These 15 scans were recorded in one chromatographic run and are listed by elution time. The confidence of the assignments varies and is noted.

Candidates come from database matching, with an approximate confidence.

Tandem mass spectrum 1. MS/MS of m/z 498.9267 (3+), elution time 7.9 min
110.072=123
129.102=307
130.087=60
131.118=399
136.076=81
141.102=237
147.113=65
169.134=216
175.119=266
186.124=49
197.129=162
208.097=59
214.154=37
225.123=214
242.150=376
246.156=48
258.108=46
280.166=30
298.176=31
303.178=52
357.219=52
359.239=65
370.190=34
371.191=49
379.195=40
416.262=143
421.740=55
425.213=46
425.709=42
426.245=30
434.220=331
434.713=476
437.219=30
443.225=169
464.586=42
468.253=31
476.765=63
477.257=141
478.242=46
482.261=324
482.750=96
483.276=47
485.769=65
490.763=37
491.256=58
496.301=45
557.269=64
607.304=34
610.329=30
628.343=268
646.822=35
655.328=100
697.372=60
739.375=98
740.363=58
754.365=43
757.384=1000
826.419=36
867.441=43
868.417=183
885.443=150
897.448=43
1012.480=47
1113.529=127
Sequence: no confident match

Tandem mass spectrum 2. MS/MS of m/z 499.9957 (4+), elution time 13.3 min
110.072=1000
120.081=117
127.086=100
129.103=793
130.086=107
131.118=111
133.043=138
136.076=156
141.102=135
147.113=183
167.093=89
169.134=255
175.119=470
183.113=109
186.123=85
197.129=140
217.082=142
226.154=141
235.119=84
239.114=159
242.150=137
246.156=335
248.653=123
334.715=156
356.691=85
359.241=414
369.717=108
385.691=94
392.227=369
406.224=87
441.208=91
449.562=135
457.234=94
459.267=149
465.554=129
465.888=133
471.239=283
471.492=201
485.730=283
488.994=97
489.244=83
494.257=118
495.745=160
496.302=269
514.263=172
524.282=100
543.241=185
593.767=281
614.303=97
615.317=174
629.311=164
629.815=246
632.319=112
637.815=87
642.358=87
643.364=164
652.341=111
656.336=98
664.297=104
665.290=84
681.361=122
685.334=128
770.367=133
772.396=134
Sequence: (cam)-DGTRKPVTDAENC(cam)HLAR
Chance of being right: 0.65
Also possible: DGTRK(cam)PVTDAENC(cam)HLAR - 0.05
What each peak is (best match): immonium H = 110.072, y1 = 175.119, y3 = 359.241, y2 = 246.156, y8++ = 485.730, y10++ = 593.767, y4 = 496.302, y9++ = 543.241, b5 = 615.317, b9++ = 514.263, precursor-NH3++++ = 495.745, immonium C(cam) = 133.043, y6 = 770.367, y4++ = 248.653, y5 = 656.336, b11++ = 614.303, y6++ = 385.691, y7-H2O++ = 441.208, b7++ = 406.224, b6++ = 356.691

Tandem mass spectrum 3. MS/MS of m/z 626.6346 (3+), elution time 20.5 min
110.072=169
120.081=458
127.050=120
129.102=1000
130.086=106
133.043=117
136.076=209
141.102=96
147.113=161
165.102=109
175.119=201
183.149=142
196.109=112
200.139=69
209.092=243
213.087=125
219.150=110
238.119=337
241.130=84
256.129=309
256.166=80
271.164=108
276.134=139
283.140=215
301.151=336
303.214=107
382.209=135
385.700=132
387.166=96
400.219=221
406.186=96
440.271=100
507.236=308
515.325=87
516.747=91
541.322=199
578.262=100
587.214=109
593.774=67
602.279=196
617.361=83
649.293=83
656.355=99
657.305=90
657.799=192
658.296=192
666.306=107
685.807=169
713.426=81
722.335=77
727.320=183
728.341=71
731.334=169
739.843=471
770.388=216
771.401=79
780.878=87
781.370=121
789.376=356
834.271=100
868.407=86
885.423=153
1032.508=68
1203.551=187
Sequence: (cam)-DKVFQGNFDNDTHRK
Chance of being right: 0.60
Also possible: DK(cam)VFQGNFDNDTHRK - 0.10
What each peak is (best match): y1-H2O = 129.102, y12++ = 739.843, immonium F = 120.081, y13++ = 789.376, b2 = 301.151, b3 = 400.219, y6 = 770.388, b2-H2O = 283.140, y4 = 541.322, y10++ = 602.279, y11-NH3++ M+1 = 658.296, y11-NH3++ = 657.799, y10 = 1203.551, y12-NH3++ = 731.334, immonium H = 110.072, y1 = 147.113, y7 = 885.423, FQ internal = 276.134, b3-H2O = 382.209, y6++ = 385.700, y4++ = 271.164, y2 = 303.214, y11++ = 666.306, y1-NH3 = 130.086, y3 = 440.271, y8++ = 516.747, y11-H2O++ = 657.305

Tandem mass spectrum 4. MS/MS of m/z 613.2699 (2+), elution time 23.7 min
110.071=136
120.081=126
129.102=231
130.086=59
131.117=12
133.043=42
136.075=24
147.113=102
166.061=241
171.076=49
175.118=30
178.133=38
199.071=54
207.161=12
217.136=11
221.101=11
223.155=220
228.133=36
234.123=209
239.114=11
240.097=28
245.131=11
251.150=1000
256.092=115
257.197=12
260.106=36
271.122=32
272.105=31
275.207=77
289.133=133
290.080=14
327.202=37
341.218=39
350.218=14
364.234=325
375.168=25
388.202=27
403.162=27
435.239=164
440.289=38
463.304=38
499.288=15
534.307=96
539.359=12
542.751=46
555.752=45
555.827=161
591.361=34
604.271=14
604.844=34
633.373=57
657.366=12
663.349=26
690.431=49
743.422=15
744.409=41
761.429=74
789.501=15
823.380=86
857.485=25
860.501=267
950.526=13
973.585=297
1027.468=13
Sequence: (+26)-DGGFC(cam)EVC(cam)KK
Chance of being right: 0.85
Modified residues: an acetaldehyde adduct on the N-terminus, carbamidomethylation on C5 and carbamidomethylation on C8; Calculated monoisotopic mass: 1224.5267 Da; Error: -1.2 ppm; Species: Homo sapiens
What each peak is: y1-H2O = 129.102, y3 = 435.239, immonium F = 120.081, b3 = 256.092, y1 = 147.113, y4 = 534.307, y6 = 823.380, y2 = 275.207, y1-NH3 = 130.086, b2 = 199.071, a2 = 171.076, y9++ = 542.751, immonium C(cam) = 133.043, b4 = 403.162, y5 = 663.349, a4 = 375.168, precursor-H2O++ = 604.271, y8 = 1027.468, y2-H2O = 257.197

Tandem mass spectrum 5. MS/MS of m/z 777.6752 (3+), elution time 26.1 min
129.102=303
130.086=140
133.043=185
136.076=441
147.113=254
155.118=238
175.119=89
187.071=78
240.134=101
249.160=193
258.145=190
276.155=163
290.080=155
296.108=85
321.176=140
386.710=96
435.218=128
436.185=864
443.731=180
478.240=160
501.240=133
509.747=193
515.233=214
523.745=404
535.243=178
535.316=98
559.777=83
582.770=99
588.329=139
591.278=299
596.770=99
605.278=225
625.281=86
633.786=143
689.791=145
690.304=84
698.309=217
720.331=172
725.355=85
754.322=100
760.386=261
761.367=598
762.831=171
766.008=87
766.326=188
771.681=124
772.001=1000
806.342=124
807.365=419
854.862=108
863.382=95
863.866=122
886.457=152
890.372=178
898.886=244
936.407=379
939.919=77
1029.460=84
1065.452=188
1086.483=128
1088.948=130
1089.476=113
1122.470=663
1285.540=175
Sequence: (+26)-KYRNPSNC(cam)YGEESNAVC(cam)EK
Chance of being right: 0.90
Modified residues: an acetaldehyde adduct on the N-terminus, carbamidomethylation on C8 and carbamidomethylation on C17; Calculated monoisotopic mass: 2330.0056 Da; Error: -0.8 ppm; Species: Bos taurus
What each peak is: precursor-NH3+++ = 772.001, y3 = 436.185, y10 = 1122.470, immonium Y = 136.076, y7 = 807.365, b8++ = 523.745, y8 = 936.407, y1-H2O = 129.102, y1 = 147.113, b15++ = 898.886, b1 = 155.118, b9++ = 605.278, b11++ = 698.309, b8-NH3++ = 515.233, y2-H2O = 258.145, y9 = 1065.452, immonium C(cam) = 133.043, b7++ = 443.731, b15-NH3++ = 890.372, y11 = 1285.540, y6 = 720.331, b12++ = 762.831, y2 = 276.155, C(cam)E internal = 290.080, b7 = 886.457, b11-NH3++ = 689.791, b10++ = 633.786, y1-NH3 = 130.086, b4 = 588.329, y18++ = 1088.948, b7-NH3++ = 435.218, b13++ = 806.342, precursor-H2O+++ = 771.681, b14-NH3++ = 854.862, b12-NH3++ = 754.322, b9-NH3++ = 596.770, b6++ = 386.710, b10-NH3++ = 625.281, b8-NH3 = 1029.460, GE internal = 187.071, b16-NH3++ = 939.919

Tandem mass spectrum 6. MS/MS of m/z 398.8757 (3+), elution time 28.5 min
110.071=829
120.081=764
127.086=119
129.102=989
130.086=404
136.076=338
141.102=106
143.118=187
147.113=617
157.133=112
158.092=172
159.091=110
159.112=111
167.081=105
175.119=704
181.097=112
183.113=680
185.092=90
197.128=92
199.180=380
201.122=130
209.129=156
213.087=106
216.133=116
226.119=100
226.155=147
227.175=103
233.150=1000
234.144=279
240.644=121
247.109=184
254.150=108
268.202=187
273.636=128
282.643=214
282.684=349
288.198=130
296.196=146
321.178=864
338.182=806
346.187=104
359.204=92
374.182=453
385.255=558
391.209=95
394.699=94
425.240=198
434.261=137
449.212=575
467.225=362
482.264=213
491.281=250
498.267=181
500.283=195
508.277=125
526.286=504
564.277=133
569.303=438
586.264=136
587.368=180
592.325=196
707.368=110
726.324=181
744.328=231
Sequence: (+26)-QVHPDTGISSK
Chance of being right: 0.70
What each peak is: y1-H2O = 129.102, y3 = 321.178, immonium H = 110.071, y1 = 147.113, VHPD internal = 449.212, b3-NH3 = 374.182, y1-NH3 = 130.086, y2 = 234.144, y5 = 491.281, b7-NH3 = 744.328, y6 = 592.325, a2 = 226.155, y4 = 434.261, b5-NH3 = 586.264, a1 = 127.086, y2-H2O = 216.133, y7 = 707.368, b2 = 254.150, b3 = 391.209

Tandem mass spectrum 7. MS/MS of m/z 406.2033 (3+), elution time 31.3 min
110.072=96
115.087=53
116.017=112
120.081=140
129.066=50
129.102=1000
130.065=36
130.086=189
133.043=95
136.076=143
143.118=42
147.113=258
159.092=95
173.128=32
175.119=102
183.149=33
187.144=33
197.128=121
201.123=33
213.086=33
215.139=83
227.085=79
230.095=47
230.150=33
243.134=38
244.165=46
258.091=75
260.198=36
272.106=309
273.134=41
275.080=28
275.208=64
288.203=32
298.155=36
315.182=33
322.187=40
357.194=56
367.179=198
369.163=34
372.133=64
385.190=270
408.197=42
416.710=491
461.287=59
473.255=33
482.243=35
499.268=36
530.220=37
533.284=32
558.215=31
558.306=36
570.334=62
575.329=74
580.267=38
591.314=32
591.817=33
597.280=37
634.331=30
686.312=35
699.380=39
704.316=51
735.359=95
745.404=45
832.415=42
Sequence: C(pyrocam)KIPC(cam)NWKK
Chance of being right: 0.75
What each peak is: y1-H2O = 129.102, y6++ = 416.710, b2 = 272.106, b3 = 385.190, y1 = 147.113, b3-H2O = 367.179, y1-NH3 = 130.086, a1 = 116.017, immonium W = 159.092, y5 = 735.359, immonium C(cam) = 133.043, PC(cam) internal = 258.091, y4 = 575.329, y2 = 275.208, PC(cam)N internal = 372.133, y3 = 461.287, a3 = 357.194, PC(cam)-CO internal = 230.095, y6 = 832.415, y6-NH3++ = 408.197, KIPC(cam) internal = 499.268, y4-NH3 = 558.306, b4 = 482.243, PC(cam)NWK internal = 686.312, y7++ = 473.255, WK internal = 315.182, PC(cam)NW internal = 558.215, C(cam)N internal = 275.080

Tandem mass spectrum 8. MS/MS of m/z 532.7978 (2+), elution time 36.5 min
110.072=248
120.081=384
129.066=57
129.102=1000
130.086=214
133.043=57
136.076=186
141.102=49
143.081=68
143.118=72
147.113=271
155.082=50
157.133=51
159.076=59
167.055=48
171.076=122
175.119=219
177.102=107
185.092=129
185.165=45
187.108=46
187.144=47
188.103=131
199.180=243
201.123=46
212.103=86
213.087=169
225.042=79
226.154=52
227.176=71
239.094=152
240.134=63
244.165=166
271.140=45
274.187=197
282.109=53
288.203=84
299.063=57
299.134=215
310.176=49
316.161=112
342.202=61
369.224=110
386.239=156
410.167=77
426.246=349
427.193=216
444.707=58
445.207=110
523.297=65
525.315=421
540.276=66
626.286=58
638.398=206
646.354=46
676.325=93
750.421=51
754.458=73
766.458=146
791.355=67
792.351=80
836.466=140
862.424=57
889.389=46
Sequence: (+26)-SGQQIVGPPR
Chance of being right: 0.80
What each peak is: y5 = 525.315, y4 = 426.246, y1 = 175.119, b4 = 427.193, b3 = 299.134, y6 = 638.398, y7 = 766.458, b2 = 171.076, y3 = 369.224, b4-NH3 = 410.167, a2 = 143.081, b5 = 540.276, b3-NH3 = 282.109, a3 = 271.140

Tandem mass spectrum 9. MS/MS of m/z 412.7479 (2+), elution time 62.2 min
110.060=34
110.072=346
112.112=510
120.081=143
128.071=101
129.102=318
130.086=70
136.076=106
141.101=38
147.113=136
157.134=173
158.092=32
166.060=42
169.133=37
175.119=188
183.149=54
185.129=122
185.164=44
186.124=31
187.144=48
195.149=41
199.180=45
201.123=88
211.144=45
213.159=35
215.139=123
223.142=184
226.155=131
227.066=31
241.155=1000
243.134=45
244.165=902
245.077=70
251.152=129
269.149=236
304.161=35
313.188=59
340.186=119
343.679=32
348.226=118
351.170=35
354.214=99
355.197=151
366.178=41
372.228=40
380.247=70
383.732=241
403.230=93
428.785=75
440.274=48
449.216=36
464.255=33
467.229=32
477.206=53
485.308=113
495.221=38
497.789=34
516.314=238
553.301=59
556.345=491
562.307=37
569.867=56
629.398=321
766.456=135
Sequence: (+26)-ELALQPK
Chance of being right: 0.90
Modified residues: an acetaldehyde adduct on the N-terminus; Calculated monoisotopic mass: 823.4804 Da; Error: +1.1 ppm; Species: Homo sapiens
What each peak is: a2 = 241.155, y2 = 244.165, y5 = 556.345, y1-H2O = 129.102, b2 = 269.149, y3-NH3 = 355.197, y1 = 147.113, y2-H2O = 226.155, b3 = 340.186, y4 = 485.308, a1 = 128.071, y3-H2O = 354.214, y1-NH3 = 130.086, ALQ internal = 313.188, y3 = 372.228

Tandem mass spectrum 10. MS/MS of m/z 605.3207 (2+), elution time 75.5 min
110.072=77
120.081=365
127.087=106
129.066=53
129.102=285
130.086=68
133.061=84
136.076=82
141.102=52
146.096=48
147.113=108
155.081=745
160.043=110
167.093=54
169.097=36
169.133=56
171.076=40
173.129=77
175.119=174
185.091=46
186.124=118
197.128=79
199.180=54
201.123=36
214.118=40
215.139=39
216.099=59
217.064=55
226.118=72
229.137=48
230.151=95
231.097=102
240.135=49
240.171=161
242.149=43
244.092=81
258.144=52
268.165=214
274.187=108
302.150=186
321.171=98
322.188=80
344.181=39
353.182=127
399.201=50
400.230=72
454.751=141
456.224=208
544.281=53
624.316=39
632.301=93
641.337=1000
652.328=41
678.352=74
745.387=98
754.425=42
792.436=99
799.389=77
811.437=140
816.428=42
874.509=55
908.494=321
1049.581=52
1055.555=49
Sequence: (+26)-AGFPGLPGSPGAR
Chance of being right: 0.90
Modified residues: an acetaldehyde adduct on the N-terminus; Calculated monoisotopic mass: 1208.6302 Da; Error: -2.8 ppm; Species: Homo sapiens
What each peak is: y7 = 641.337, b2 = 155.081, immonium F = 120.081, y10 = 908.494, PGL internal = 268.165, b5 = 456.224, b3 = 302.150, y1 = 175.119, y10++ = 454.751, y9 = 811.437, a2 = 127.087, y7++ = 321.171, y4 = 400.230, PGA internal = 226.118, y6 = 544.281, GA internal = 129.066, b4 = 399.201, y11 = 1055.555, SP internal = 185.091, y8 = 754.425

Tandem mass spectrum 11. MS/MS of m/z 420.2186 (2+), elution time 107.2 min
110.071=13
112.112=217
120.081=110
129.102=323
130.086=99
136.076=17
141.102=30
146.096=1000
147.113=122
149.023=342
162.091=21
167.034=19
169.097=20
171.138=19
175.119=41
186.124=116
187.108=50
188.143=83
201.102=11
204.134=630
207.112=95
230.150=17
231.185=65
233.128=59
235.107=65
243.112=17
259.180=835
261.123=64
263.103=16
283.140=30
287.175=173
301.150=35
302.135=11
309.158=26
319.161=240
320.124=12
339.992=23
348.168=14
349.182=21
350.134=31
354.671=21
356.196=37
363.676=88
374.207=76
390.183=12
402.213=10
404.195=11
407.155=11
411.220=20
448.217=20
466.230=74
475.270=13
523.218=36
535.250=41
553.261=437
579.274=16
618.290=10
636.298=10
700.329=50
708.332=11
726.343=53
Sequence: (+26)-IFSFDGK
Chance of being right: 0.65
What each peak is: a2 = 259.180, y2 = 204.134, y5 = 553.261, y1-H2O = 129.102, y3 = 319.161, a1 = 112.112, b2 = 287.175, y1 = 147.113, y2-H2O = 186.124, immonium F = 120.081, y1-NH3 = 130.086, FS-CO internal = 207.112, b3 = 374.207, y4 = 466.230, FS internal = 235.107, y6 = 700.329, y2-NH3 = 187.108, y5-H2O = 535.250, b3-H2O = 356.196, y3-H2O = 301.150, SFD internal = 350.134, y4-H2O = 448.217, FD internal = 263.103, FDG internal = 320.124, y3-NH3 = 302.135, SFDG internal = 407.155, b5-H2O = 618.290, b5 = 636.298

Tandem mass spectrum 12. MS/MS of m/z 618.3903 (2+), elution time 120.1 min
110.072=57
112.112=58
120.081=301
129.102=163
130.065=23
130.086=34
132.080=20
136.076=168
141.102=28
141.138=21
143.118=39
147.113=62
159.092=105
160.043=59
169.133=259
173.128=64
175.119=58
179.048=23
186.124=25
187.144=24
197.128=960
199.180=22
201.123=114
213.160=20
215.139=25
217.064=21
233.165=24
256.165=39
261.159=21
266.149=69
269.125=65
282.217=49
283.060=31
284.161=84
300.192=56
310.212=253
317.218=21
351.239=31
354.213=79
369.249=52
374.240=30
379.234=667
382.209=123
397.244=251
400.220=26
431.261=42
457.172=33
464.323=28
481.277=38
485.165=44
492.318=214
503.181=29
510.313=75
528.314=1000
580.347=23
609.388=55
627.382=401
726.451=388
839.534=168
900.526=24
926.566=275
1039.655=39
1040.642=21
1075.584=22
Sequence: (+26)-LGLSLVVPGGGIK
Chance of being right: 0.90
Modified residues: an acetaldehyde adduct on the N-terminus; Calculated monoisotopic mass: 1234.7649 Da; Error: +0.9 ppm; Species: Homo sapiens
What each peak is: y6 = 528.314, b2 = 197.128, b4-H2O = 379.234, y7 = 627.382, y8 = 726.451, y10 = 926.566, a2 = 169.133, b3 = 310.212, b4 = 397.244, b5-H2O = 492.318, y9 = 839.534, y1-H2O = 129.102, PGGGI internal = 382.209, LS internal = 201.123, PGGG internal = 269.125, LS-CO internal = 173.128, y1 = 147.113, a1 = 112.112, y3-NH3 = 300.192, a4 = 369.249, a3 = 282.217, y5 = 431.261, y11 = 1039.655, y1-NH3 = 130.086, y4 = 374.240, y3 = 317.218, LV internal = 213.160

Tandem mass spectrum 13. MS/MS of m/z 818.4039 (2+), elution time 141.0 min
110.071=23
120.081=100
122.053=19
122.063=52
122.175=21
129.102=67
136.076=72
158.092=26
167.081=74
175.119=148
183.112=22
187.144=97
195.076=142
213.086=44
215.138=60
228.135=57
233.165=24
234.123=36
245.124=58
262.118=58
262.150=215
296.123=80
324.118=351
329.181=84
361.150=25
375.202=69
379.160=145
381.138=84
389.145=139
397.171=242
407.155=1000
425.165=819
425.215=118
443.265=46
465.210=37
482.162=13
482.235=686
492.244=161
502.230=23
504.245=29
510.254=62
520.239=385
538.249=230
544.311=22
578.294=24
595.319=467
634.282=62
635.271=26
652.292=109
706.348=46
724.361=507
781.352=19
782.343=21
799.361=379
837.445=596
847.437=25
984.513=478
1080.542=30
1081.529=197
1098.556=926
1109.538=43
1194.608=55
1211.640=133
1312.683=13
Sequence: SPEQ(-nh3)LNFEKYLER
Chance of being right: 0.40
What each peak is: b4-H2O = 407.155, y8 = 1098.556, b4 = 425.165, y6 = 837.445, y7 = 984.513, b5-H2O = 520.239, b7 = 799.361, a4 = 397.171, b5 = 538.249, y8-NH3 = 1081.529, y1 = 175.119, y9 = 1211.640, b6 = 652.292, immonium F = 120.081, b3-H2O = 296.123, b2-H2O = 167.081, immonium Y = 136.076, LNF internal = 375.202, b6-H2O = 634.282, a5 = 510.254, NF internal = 262.118, LN internal = 228.135, y9-NH3 = 1194.608, NF-CO internal = 234.123, y8-H2O = 1080.542, LNFE internal = 504.245, b6-NH3 = 635.271, y1-NH3 = 158.092, b7-H2O = 781.352

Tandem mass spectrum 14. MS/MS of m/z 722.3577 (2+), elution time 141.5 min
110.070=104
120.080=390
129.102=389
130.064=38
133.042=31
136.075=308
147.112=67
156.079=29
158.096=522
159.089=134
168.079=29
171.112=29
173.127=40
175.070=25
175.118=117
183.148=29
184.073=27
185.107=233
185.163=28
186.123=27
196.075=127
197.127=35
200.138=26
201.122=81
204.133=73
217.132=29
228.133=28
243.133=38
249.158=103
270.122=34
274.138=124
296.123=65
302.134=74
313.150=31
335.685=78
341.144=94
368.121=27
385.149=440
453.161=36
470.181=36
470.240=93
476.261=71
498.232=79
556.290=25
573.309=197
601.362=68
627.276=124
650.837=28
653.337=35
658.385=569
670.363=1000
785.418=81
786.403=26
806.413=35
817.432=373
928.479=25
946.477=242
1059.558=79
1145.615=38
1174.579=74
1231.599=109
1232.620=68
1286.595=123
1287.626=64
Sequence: (+26)-WGDIEFPPPFGR
Chance of being right: 0.90
Modified residues: an acetaldehyde adduct on the N-terminus; Calculated monoisotopic mass: 1442.6983 Da; Error: +1.8 ppm; Species: Homo sapiens
What each peak is: y6 = 670.363, b3 = 385.149, immonium F = 120.080, y7 = 817.432, y8 = 946.477, a1 = 185.107, y5 = 573.309, immonium W = 159.089, b5 = 627.276, y1 = 175.118, y11 = 1231.599, a4 = 470.240, b4 = 498.232, y9 = 1059.558, y6++ = 335.685, y10 = 1174.579, y4 = 476.261, IE internal = 243.133, y6-NH3 = 653.337, b2 = 270.122, y5-NH3 = 556.290

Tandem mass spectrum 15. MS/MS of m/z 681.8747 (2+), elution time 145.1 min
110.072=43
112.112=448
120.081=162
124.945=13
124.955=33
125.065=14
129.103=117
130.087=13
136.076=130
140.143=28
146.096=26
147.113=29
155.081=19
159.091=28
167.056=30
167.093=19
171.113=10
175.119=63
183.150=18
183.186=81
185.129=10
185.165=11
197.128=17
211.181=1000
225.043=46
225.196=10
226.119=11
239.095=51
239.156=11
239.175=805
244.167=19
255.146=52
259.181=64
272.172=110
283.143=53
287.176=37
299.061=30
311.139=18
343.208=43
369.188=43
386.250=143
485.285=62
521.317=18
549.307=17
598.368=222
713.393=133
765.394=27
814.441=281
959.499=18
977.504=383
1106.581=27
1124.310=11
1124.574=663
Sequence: (+26)-VLFYTDLVNPR
Chance of being right: 0.80
What each peak is: a2 = 211.181, b2 = 239.175, y9 = 1124.574, y8 = 977.504, y7 = 814.441, y5 = 598.368, immonium F = 120.081, y6 = 713.393, immonium Y = 136.076, y2 = 272.172, y1 = 175.119, y4 = 485.285, FY-CO internal = 283.143, y2-NH3 = 255.146, y3-NH3 = 369.188, a4 = 521.317, FY internal = 311.139, y8-H2O = 959.499, b4 = 549.307

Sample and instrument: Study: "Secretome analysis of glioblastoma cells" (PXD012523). The origin of the sample is Homo sapiens. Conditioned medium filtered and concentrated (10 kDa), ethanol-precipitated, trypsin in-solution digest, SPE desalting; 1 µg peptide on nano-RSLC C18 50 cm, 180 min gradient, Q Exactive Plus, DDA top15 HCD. Recorded for this sample: strain: LN308 glioblastoma cell line; material: conditioned medium (secretome); medium: serum-free DMEM; extract: ethanol-precipitated proteins, tryptic digest. The digestion used trypsin. Fragmentation method: HCD.